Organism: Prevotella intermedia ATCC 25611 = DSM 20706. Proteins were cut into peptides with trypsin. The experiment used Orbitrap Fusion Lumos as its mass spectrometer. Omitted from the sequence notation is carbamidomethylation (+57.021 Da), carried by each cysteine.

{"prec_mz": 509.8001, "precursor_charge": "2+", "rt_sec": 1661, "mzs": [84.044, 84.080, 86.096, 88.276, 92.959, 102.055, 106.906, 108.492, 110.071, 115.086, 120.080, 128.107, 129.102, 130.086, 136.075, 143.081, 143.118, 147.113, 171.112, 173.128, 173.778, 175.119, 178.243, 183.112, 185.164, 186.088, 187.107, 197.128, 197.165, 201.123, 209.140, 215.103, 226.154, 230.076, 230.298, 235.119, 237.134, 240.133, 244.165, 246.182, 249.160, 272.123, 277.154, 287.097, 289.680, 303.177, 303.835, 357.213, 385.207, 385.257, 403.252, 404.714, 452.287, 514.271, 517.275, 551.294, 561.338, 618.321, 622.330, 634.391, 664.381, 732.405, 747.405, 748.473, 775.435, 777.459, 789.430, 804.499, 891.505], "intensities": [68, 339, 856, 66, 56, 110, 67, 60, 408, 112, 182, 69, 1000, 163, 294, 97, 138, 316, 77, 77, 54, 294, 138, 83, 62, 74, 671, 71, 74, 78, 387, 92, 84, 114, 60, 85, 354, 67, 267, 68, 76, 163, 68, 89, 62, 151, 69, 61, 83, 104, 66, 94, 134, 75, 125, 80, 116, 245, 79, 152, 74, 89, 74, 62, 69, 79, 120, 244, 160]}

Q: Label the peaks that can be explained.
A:
y1+ +K 147.113
y2+ +P 244.165
y5+ +KVY 634.391
y7+ +GI 804.499
y8++ +V 452.287
b2+ +DV 215.103
b3+ +G 272.123
b4+ +I 385.207
b7+ +KVY 775.435
y1-H2O+ 129.102
y1-NH3+ 130.086
y2-H2O+ 226.154
a2+ 187.107
a4+ 357.213
imm K-NH3 84.080
imm L/I 86.096
imm Y 136.075

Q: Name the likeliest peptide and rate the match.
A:
- DVGIKVYPK (0.99)

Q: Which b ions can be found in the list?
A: b2, b3, b4 and b7.

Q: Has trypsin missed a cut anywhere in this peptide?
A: Missed cleavages: 1; C-terminal to K5.

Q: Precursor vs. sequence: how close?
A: m/z calculated: 509.8002. Resulting error: -0.2 ppm.

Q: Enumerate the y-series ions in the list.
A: y1, y2, y5, y7 and y8.